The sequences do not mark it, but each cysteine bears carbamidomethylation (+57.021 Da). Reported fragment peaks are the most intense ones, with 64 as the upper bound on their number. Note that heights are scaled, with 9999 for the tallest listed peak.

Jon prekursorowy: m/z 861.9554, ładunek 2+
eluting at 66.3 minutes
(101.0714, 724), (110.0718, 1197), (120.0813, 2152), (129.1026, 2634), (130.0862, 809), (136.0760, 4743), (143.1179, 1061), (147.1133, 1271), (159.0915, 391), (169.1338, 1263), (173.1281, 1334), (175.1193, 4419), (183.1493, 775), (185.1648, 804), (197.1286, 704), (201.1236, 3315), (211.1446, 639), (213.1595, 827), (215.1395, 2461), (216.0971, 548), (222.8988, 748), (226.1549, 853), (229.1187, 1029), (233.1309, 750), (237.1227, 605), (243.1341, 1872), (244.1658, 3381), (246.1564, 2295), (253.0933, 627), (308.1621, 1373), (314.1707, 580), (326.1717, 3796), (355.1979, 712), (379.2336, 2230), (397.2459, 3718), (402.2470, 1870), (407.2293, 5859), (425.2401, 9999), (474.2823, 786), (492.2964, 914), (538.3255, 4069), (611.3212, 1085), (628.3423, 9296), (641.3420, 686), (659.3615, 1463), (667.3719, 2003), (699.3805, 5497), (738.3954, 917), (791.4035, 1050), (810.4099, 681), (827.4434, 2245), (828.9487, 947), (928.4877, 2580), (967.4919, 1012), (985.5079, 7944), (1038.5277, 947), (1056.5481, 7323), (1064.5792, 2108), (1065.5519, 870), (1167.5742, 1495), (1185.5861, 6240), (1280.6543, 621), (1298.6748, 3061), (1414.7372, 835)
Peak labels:
175.1193	y1
246.1564	y2
402.2470	y4
628.3423	y6
699.3805	y7
827.4434	y8
928.4877	y9
985.5079	y10
1056.5481	y11
1185.5861	y12
1298.6748	y13
326.1717	b3
425.2401	b4
538.3255	b5
667.3719	b6
611.3212	y6-NH3
810.4099	y8-NH3
967.4919	y10-H2O
1038.5277	y11-H2O
1167.5742	y12-H2O
1280.6543	y13-H2O
308.1621	b3-H2O
407.2293	b4-H2O
197.1286	a2
397.2459	a4
173.1281	internal-TV-CO
185.1648	internal-VL-CO
201.1236	internal-TV
213.1595	internal-VL
215.1395	internal-IT
243.1341	internal-LE
314.1707	internal-LEA
101.0714	Q immonium
Peptide: [Gln->pyro-Glu]-QITVLEAGTQAPEGVAR
Certainty: firm, 99%
Modified residues: cyclisation to pyroglutamate on the N-terminus
Monoisotopic mass: 1721.8948 Da
Precursor mass error: +0.8 ppm
Explained intensity: 72%
Bonds covered: 12 of 16
From protein: CDK5 regulatory subunit-associated protein 3 (CDK5RAP3, Q96JB5)
Protein positions: 320-336
Protein's organism: Homo sapiens
Observed mass: 1721.896 Da
Residues the ladder does not order: Q1-T3, P12-E13, G14-V15

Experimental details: The biological material was derived from Homo sapiens. Spectra were acquired by HCD fragmentation.